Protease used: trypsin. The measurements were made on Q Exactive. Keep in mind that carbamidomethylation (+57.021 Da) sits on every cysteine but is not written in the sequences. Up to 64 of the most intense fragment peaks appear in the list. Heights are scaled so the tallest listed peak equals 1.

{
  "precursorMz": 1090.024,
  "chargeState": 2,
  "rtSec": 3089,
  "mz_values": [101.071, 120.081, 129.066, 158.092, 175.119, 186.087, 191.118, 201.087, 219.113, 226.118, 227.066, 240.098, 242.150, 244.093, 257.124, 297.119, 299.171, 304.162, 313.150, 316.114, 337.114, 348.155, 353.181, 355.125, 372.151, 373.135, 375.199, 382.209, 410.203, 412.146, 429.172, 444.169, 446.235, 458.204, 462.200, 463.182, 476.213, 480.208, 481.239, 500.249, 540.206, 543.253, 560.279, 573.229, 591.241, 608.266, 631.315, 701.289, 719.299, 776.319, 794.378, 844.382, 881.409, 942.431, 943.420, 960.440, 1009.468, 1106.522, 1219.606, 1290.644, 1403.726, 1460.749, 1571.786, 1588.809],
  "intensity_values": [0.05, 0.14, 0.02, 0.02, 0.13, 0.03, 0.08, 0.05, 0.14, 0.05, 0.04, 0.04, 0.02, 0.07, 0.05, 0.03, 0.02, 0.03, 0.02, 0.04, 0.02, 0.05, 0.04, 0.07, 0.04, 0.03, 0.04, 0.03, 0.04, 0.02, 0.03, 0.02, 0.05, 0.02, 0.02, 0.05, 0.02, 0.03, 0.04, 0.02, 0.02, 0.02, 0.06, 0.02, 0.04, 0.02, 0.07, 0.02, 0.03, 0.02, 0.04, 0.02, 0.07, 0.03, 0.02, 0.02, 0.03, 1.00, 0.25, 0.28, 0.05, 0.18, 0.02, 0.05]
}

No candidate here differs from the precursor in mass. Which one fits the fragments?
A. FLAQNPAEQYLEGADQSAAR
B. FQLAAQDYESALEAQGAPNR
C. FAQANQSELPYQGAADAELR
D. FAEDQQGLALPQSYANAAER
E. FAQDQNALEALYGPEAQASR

Select D (FAEDQQGLALPQSYANAAER).

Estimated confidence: 0.99
Peak identities:
101.07 → imm Q
120.08 → imm F
158.09 → y1-NH3
175.12 → y1
186.09 → int QG
191.12 → a2
201.09 → int AE
219.11 → b2
226.12 → int PQ
242.15 → int GLA
244.09 → int DQ
257.12 → int QQ
299.17 → int QGL
304.16 → y2
313.15 → int PQS
316.11 → int AED
348.16 → b3
355.13 → int EDQ-H2O
372.15 → int DQQ
373.14 → int EDQ
375.20 → y3
429.17 → int DQQG
444.17 → int AEDQ
446.24 → y4
463.18 → b4
476.21 → int PQSY
543.25 → y5-NH3
560.28 → y5
573.23 → b5-H2O
591.24 → b5
631.32 → y6
701.29 → b6-H2O
719.30 → b6
776.32 → b7
794.38 → y7
881.41 → y8
942.43 → b9-H2O
943.42 → b9-NH3
960.44 → b9
1009.47 → y9
1106.52 → y10
1219.61 → y11
1290.64 → y12
1403.73 → y13
1460.75 → y14
1571.79 → y15-NH3
1588.81 → y15